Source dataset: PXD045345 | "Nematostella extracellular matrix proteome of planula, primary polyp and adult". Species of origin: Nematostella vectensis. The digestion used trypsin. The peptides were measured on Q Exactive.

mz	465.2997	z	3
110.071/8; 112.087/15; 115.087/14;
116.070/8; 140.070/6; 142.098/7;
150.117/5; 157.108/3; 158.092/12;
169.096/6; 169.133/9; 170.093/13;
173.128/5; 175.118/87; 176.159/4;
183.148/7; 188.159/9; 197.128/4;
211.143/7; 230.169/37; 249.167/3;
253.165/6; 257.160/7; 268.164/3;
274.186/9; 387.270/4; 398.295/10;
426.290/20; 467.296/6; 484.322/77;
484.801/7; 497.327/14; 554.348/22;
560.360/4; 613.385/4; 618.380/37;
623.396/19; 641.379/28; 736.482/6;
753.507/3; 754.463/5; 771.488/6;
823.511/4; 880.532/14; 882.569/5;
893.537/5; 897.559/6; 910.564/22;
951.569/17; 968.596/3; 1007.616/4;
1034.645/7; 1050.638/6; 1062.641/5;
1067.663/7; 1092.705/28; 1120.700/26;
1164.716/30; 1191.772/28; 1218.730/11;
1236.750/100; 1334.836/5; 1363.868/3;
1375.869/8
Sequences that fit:
* [TMT6plex]-PVAGSLRPIVR (0.99)
Modifications: a TMT 6/10/11-plex tag on the N-terminus
Chemical formula: C60[13C]4H113N18[15N]O15
Explained intensity: 61%
Precursor neutral mass: 1392.877 Da
Order not fixed by the main ion series: none
Fragment ions:
110.071/8 (unassigned); 112.087/15 (imm(R-NH3)); 115.087/14 (unassigned);
116.070/8 (unassigned); 140.070/6 (unassigned); 142.098/7 (unassigned);
150.117/5 (unassigned); 157.108/3 (y1-H2O); 158.092/12 (y1-NH3);
169.096/6 (unassigned); 169.133/9 (unassigned); 170.093/13 (unassigned);
173.128/5 (unassigned); 175.118/87 (y1); 176.159/4 (unassigned);
183.148/7 (PI-CO internal); 188.159/9 (unassigned); 197.128/4 (unassigned);
211.143/7 (PI internal); 230.169/37 (intact tag); 249.167/3 (unassigned);
253.165/6 (unassigned); 257.160/7 (y2-NH3); 268.164/3 (unassigned);
274.186/9 (y2); 387.270/4 (y3); 398.295/10 (a2);
426.290/20 (b2); 467.296/6 (y4-NH3); 484.322/77 (y4);
484.801/7 (y9 2+); 497.327/14 (b3); 554.348/22 (b4);
560.360/4 (unassigned); 613.385/4 (a5); 618.380/37 (unassigned);
623.396/19 (y5-NH3); 641.379/28 (b5); 736.482/6 (y6-NH3);
753.507/3 (y6); 754.463/5 (b6); 771.488/6 (unassigned);
823.511/4 (y7-NH3); 880.532/14 (y8-NH3); 882.569/5 (a7);
893.537/5 (b7-NH3); 897.559/6 (y8); 910.564/22 (b7);
951.569/17 (y9-NH3); 968.596/3 (y9); 1007.616/4 (b8);
1034.645/7 (unassigned); 1050.638/6 (y10-NH3); 1062.641/5 (unassigned);
1067.663/7 (y10); 1092.705/28 (a9); 1120.700/26 (b9);
1164.716/30 (unassigned); 1191.772/28 (unassigned); 1218.730/11 (unassigned);
1236.750/100 (unassigned); 1334.836/5 (unassigned); 1363.868/3 (unassigned);
1375.869/8 (unassigned)